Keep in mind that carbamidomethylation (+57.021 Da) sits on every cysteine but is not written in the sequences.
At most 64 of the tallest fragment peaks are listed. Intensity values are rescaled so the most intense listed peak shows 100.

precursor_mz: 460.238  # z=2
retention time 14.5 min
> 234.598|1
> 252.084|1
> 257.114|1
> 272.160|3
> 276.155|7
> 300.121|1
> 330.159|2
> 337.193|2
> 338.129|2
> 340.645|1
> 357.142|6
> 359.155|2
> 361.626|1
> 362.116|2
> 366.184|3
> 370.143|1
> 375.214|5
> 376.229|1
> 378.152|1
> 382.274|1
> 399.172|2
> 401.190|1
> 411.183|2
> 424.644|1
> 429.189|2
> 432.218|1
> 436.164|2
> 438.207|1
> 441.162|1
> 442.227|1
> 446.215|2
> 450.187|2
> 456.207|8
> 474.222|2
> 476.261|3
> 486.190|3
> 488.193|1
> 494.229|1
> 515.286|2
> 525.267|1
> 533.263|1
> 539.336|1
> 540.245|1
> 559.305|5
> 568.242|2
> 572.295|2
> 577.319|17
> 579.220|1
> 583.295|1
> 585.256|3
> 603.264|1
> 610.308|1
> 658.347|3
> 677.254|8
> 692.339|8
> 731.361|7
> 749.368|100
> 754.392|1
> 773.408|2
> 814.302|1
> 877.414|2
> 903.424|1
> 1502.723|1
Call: GIGDTTVEK
Certainty: 95%
Modifications: none | Monoisotopic mass: 918.4658 Da | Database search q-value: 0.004 | Precursor neutral mass: 918.461 Da
What each peak is: {"276.155": "y2", "366.184": "y7-H2O^2", "559.305": "y5-H2O", "577.319": "y5", "692.339": "y6", "731.361": "y7-H2O", "749.368": "y7"}

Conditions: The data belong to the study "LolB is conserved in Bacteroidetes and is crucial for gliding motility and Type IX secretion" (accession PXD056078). Species: Flavobacterium johnsoniae. Peptides were produced with trypsin as the protease. Measured on timsTOF Pro.